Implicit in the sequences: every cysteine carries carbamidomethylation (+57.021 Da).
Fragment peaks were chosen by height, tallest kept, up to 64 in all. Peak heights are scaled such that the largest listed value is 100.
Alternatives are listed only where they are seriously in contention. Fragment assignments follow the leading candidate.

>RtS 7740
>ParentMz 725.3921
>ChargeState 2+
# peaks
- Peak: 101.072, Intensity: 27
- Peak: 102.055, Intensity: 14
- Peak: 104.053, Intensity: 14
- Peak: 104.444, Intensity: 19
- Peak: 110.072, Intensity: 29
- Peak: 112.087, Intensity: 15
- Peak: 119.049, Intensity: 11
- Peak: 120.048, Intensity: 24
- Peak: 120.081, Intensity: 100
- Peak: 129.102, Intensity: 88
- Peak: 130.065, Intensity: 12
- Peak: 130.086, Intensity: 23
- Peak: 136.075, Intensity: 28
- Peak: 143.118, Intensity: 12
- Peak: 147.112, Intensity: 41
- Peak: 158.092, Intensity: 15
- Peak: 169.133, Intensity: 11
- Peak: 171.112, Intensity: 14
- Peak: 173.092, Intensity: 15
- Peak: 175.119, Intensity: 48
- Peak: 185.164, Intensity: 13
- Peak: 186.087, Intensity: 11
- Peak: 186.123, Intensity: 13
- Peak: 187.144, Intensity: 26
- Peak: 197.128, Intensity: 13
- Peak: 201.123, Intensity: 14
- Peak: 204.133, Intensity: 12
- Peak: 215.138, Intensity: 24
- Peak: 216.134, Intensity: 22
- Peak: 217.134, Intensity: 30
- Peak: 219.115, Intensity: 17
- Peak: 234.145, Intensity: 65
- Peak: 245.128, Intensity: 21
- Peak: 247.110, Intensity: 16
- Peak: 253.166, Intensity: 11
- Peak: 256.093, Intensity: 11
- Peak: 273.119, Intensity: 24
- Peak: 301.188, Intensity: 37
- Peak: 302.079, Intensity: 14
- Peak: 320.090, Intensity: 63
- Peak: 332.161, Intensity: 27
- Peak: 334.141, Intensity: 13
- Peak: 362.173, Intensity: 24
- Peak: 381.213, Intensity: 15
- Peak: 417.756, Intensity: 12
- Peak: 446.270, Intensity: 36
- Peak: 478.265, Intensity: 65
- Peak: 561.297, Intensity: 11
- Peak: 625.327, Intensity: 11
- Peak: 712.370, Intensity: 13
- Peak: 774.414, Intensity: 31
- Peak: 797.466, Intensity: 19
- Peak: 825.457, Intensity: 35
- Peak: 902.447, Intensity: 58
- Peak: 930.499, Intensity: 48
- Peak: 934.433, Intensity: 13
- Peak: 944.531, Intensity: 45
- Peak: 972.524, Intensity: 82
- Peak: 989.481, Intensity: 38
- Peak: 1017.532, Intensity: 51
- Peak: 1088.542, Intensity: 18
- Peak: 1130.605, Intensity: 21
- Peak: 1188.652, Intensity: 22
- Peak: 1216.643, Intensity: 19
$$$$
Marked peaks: Imm-F = 120.081, y1-H2O = 129.102, b8 = 972.524, y2 = 234.145, y4 = 478.265, a8 = 944.531, y1 = 147.112, b7 = 825.457, Imm-Q = 101.072, PFS internal = 332.161, y1-NH3 = 130.086, a10 = 1188.652, y2-H2O = 216.134, a7 = 797.466, b10 = 1216.643, Imm-R-NH3 = 112.087, y3 = 381.213, Imm-E = 102.055, b6 = 712.370, b2-NH3 = 253.166, y5 = 625.327
Likeliest peptide: LREQQGLFPFSK
Confidence in the match: good, 90%
Formula: C67H104N18O18 | Calculated monoisotopic mass: 1448.7776 Da | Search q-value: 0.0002 | Protein's organism: Bordetella bronchiseptica | Observed mass: 1448.770 Da | Residues the ladder does not order: L1-G6
Looks chimeric with: DGM[Oxidation]LSGVNVDATVR (2+), giving y1 = 175.119, b3 = 320.090, y4 = 446.270, y5 = 561.297, y9 = 930.499, y10 = 1017.532

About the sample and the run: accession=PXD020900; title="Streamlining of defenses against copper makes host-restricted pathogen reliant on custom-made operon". Sample: Bordetella bronchiseptica. Sample conditions: material: cells; medium: Stainer-Scholte medium. Proteins were subjected to digestion with trypsin. Instrument of acquisition: Q Exactive.